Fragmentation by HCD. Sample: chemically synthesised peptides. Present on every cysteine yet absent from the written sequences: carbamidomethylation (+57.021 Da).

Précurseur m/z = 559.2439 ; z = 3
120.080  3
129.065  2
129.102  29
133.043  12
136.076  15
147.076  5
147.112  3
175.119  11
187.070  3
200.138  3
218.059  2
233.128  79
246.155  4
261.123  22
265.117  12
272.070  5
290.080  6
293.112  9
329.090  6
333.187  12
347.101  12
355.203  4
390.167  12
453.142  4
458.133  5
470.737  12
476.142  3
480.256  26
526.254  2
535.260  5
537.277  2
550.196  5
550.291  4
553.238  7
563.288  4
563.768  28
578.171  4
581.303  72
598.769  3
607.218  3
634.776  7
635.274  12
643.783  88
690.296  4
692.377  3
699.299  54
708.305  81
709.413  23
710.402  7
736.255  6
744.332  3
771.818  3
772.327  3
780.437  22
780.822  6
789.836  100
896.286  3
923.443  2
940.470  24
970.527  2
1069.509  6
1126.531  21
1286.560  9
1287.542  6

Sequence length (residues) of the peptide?
14 residues long.

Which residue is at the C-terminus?
Residue: arginine (R).

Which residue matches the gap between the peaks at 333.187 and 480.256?
Gap of 147.069 observed, consistent with residue mass 147.068 for phenylalanine (F).

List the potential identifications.
PYECGECAKTFSAR (confidence 99%)

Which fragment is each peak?
- y1 +R, 175.119
- y2 +A, 246.155
- y3 +S, 333.187
- y4 +F, 480.256
- y5 +T, 581.303
- y6(2+) +K, 355.203
- y7 +A, 780.437
- y8 +C, 940.470
- y8(2+), 470.737
- y9 +E, 1069.509
- y9(2+), 535.260
- y10 +G, 1126.531
- y10(2+), 563.768
- y11 +C, 1286.560
- y11(2+), 643.783
- y12(2+) +E, 708.305
- y13(2+) +Y, 789.836
- b2 +PY, 261.123
- b3 +E, 390.167
- b4 +C, 550.196
- b5 +G, 607.218
- b6 +E, 736.255
- b7 +C, 896.286
- y5-H2O, 563.288
- y6-NH3, 692.377
- y8-NH3, 923.443
- y9-H2O(2+), 526.254
- y11-H2O(2+), 634.776
- y11-NH3(2+), 635.274
- y12-H2O(2+), 699.299
- a2, 233.128
- p-H2O(3+), 553.238
- internal GE, 187.070
- internal AK, 200.138
- internal CG, 218.059
- internal YE-CO, 265.117
- internal EC-H2O, 272.070
- internal EC, 290.080
- internal YE, 293.112
- internal ECG-H2O, 329.090
- internal ECG, 347.101
- internal YEC, 453.142
- internal ECGE, 476.142
- imm. F, 120.080
- imm. C(cam), 133.043
- imm. Y, 136.076

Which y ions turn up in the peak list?
y1, y2, y3, y4, y5, y6, y7, y8, y9, y10, y11, y12 and y13.

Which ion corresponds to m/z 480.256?
m/z 480.256 is labelled y4, which refers to the last 4 residues (FSAR), charge 1+.

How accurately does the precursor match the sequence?
The calculated value is m/z 559.2450, and the resulting error is -1.9 ppm.